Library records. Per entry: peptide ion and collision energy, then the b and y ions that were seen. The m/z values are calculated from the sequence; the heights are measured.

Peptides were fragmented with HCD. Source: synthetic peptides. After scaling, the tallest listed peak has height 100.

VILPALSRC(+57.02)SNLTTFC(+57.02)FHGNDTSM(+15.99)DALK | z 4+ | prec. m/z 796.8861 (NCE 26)
- 953.7668 | 100 = y25(3+)
- 213.1598 | 60 = b2
- 991.4615 | 41 = y26(3+)
- 921.4159 | 12 = y24(3+)
- 326.2438 | 10 = b3
- 860.0422 | 7 = y22(3+)
- 897.7368 | 6 = y23(3+)
- 1067.4674 | 6 = y10
- 930.8982 | 5 = y16(2+)
- 147.1128 | 5 = y1
- 880.3743 | 5 = y15(2+)
- 331.2340 | 4 = y3
- 602.7668 | 3 = y11(2+)
- 260.1969 | 2 = y2
- 680.3284 | 2 = y6
- 987.4402 | 2 = y17(2+)
- 829.8505 | 1 = y14(2+)
- 1204.5262 | 1 = y11
- 781.3760 | 1 = y7

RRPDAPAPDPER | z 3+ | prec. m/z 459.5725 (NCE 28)
- 488.7516 | 100 = b9(2+)
- 401.2143 | 55 = y3
- 263.1483 | 45 = b4(2+)
- 175.1190 | 8 = y1
- 298.6668 | 8 = b5(2+)
- 852.4210 | 7 = y8
- 601.7993 | 5 = b11(2+)
- 382.7117 | 4 = b7(2+)
- 613.2940 | 3 = y5
- 781.3839 | 3 = y7
- 307.1506 | 3 = y5(2+)
- 525.2892 | 3 = b4
- 347.1932 | 1 = b6(2+)
- 391.1956 | 1 = y7(2+)
- 537.2780 | 1 = b10(2+)
- 157.1084 | 1 = b2(2+)
- 431.2381 | 1 = b8(2+)
- 684.3311 | 1 = y6
- 313.2095 | 1 = b2
- 516.2413 | 1 = y4
- 610.8046 | 1 = y11(2+)
- 764.4162 | 1 = b7
- 1064.5007 | 1 = y10
- 304.1616 | 1 = y2

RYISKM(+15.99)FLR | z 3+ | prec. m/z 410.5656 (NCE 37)
- 435.2714 | 100 = y3
- 175.1190 | 84 = y1
- 320.1717 | 70 = b2
- 520.2878 | 57 = b4
- 648.3828 | 56 = b5
- 433.2558 | 48 = b3
- 288.2030 | 44 = y2
- 582.3068 | 19 = y4
- 528.2889 | 7 = b8(2+)
- 797.4338 | 1 = y6

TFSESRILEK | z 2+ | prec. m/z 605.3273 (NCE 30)
- 961.5313 | 100 = y8
- 147.1128 | 64 = y1
- 249.1234 | 57 = b2
- 554.8035 | 41 = y9(2+)
- 481.2693 | 37 = y8(2+)
- 1063.5419 | 36 = b9
- 276.1554 | 25 = y2
- 934.4993 | 24 = b8
- 745.4567 | 21 = y6
- 821.4152 | 11 = b7
- 532.2745 | 11 = b9(2+)
- 708.3311 | 11 = b6
- 389.2395 | 11 = y3
- 336.1554 | 8 = b3

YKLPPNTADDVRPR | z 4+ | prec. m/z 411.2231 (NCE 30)
- 264.1743 | 100 = y4(2+)
- 465.2436 | 35 = y8(2+)
- 414.7198 | 28 = y7(2+)
- 522.2651 | 24 = y9(2+)
- 570.7914 | 20 = y10(2+)
- 405.2496 | 19 = b3
- 321.6877 | 18 = y5(2+)
- 175.1190 | 16 = y1
- 502.3024 | 14 = b4
- 379.2012 | 12 = y6(2+)
- 292.1656 | 12 = b2
- 272.1717 | 12 = y2
- 413.2143 | 11 = y11(3+)
- 619.3178 | 9 = y11(2+)
- 642.3682 | 3 = y5
- 214.6400 | 2 = y3(2+)
- 757.3951 | 2 = y6
- 380.8634 | 1 = y10(3+)
- 251.6548 | 1 = b4(2+)
- 713.3981 | 1 = b6

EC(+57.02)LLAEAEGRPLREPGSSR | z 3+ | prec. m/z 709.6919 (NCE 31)
- 290.0805 | 100 = b2
- 806.4135 | 78 = y15(2+)
- 503.2572 | 61 = y5
- 606.3338 | 61 = y11(2+)
- 862.9556 | 58 = y16(2+)
- 403.1646 | 56 = b3
- 706.3737 | 45 = y13(2+)
- 919.4976 | 40 = y17(2+)
- 770.8950 | 37 = y14(2+)
- 499.7725 | 34 = y9(2+)
- 175.1190 | 34 = y1
- 812.9092 | 23 = b14(2+)
- 748.3879 | 14 = b13(2+)
- 632.2998 | 14 = y6
- 976.9784 | 11 = b18(2+)
- 670.8551 | 10 = y12(2+)
- 516.2487 | 10 = b4
- 587.2858 | 6 = b5
- 1129.5306 | 5 = b10
- 788.4009 | 5 = y7
- 577.8231 | 4 = y10(2+)
- 716.3284 | 4 = b6
- 394.7041 | 4 = y7(2+)
- 787.3655 | 3 = b7
- 262.1510 | 3 = y2
- 999.5129 | 2 = y18(2+)
- 998.5378 | 2 = y9
- 349.1830 | 2 = y3

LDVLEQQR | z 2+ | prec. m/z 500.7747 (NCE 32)
- 673.3628 | 100 = y5
- 560.2787 | 83 = y4
- 772.4312 | 62 = y6
- 887.4581 | 49 = y7
- 229.1183 | 46 = b2
- 328.1867 | 26 = b3
- 431.2361 | 25 = y3
- 175.1190 | 9 = y1
- 303.1775 | 7 = y2
- 386.7192 | 4 = y6(2+)
- 337.1850 | 2 = y5(2+)
- 441.2708 | 1 = b4

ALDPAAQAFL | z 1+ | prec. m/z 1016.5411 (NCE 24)
- 738.3781 | 100 = b8
- 885.4465 | 73 = b9
- 667.3409 | 57 = b7
- 717.3930 | 47 = y7
- 539.2824 | 26 = b6
- 478.2660 | 15 = y4
- 832.4199 | 10 = y8
- 549.3031 | 8 = y5
- 468.2453 | 6 = b5
- 279.1703 | 2 = y2
- 397.2082 | 2 = b4
- 300.1554 | 1 = b3
- 350.2074 | 1 = y3
- 620.3402 | 1 = y6
- 132.1019 | 1 = y1